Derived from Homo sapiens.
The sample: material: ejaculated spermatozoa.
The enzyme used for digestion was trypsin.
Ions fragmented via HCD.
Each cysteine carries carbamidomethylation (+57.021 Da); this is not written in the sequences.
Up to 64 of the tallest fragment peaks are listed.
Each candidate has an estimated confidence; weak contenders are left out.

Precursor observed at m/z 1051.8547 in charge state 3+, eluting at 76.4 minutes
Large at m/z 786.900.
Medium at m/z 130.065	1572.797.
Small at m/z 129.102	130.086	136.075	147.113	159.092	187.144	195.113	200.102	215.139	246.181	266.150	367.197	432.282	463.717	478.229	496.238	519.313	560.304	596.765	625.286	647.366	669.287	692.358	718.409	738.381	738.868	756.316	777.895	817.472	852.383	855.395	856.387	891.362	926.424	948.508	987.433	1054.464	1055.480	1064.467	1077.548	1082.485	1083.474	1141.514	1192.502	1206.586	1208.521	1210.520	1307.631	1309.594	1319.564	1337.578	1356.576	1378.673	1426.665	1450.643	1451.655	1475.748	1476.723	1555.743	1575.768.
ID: TLYSLNCTEWSLLPPATEEMVAQSSVVK (0.99)
Modified residues: only the fixed ones; Molecular formula: C139H221N33O46S2; Organism: Homo sapiens
Fragment annotation: y1-H2O at 129.102, y1-NH3 at 130.086, immonium Y at 136.075, y1 at 147.113, immonium W at 159.092, a2 at 187.144, int PP at 195.113, int AQ at 200.102, b2 at 215.139, y2 at 246.181, int PPA at 266.150, int PPAT at 367.197, y4 at 432.282, int YSLN at 478.229, int PPATE at 496.238, y5 at 519.313, b5-H2O at 560.304, int PPATEE at 625.286, y6 at 647.366, b6 at 692.358, y7 at 718.409, y14²⁺ at 738.381, y15-H2O²⁺ at 777.895, y15²⁺ at 786.900, y8 at 817.472, b7 at 852.383, y9 at 948.508, b9-H2O at 1064.467, y10 at 1077.548, b9 at 1082.485, y11 at 1206.586, y12 at 1307.631, b11-H2O at 1337.578, y13 at 1378.673, b12-H2O at 1450.643, b12-NH3 at 1451.655, y14 at 1475.748, y15-NH3 at 1555.743, y15 at 1572.797